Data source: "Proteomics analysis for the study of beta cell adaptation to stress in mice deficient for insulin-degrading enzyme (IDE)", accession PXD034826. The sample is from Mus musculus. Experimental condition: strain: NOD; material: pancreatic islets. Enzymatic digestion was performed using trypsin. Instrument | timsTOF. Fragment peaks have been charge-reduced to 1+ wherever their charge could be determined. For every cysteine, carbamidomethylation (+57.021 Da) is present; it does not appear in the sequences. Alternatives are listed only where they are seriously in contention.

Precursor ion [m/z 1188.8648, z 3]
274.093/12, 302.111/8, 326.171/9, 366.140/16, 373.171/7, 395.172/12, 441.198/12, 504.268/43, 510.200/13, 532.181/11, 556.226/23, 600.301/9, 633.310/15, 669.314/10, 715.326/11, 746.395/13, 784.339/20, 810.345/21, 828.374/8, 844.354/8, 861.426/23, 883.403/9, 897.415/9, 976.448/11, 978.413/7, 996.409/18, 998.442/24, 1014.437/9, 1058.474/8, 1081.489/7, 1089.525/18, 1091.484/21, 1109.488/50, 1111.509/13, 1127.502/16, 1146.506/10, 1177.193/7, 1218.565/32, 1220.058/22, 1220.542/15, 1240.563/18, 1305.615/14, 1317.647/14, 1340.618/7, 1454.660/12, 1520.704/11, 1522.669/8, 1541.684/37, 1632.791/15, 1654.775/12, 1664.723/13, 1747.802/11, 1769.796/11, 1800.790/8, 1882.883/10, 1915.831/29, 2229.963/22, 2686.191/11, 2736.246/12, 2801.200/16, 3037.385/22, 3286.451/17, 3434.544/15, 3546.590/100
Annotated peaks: y4 504.268, y5 +E 633.310, y6 +L 746.395, y7 +D 861.426, y8 +D 976.448, y9 +L 1089.525, y10 +E 1218.565, y11 +V 1317.647, y12 +D[+21.9819] 1454.660, y13 +S 1541.684, y14 +L 1654.775, y15 +D 1769.796, y16 +I 1882.883, y23^2 1340.618, y27 3037.385, b10 1127.502, b3-18 395.172, b4-18 510.200, b7-18 810.345, b9-18 996.409, b10-18 1109.488, b12-18 1305.615, b15-18 1664.723, b20-18 2229.963, b24-18 2686.191, b25-18 2801.200, b27-17^2 1522.669, b29-18 3286.451, int. PVE 326.171, int. EKD 373.171, int. PVED 441.198, int. PVEDD 556.226, int. PVEDDI 669.314
Sequence: EPWDGKDGELPVEDDIDLSDVELDDLEKDEL with a sodium ion in place of a proton (+21.982 Da) (unlocalised)
Posterior probability: 90%
Species: Mus musculus
Measured neutral mass: 3563.573 Da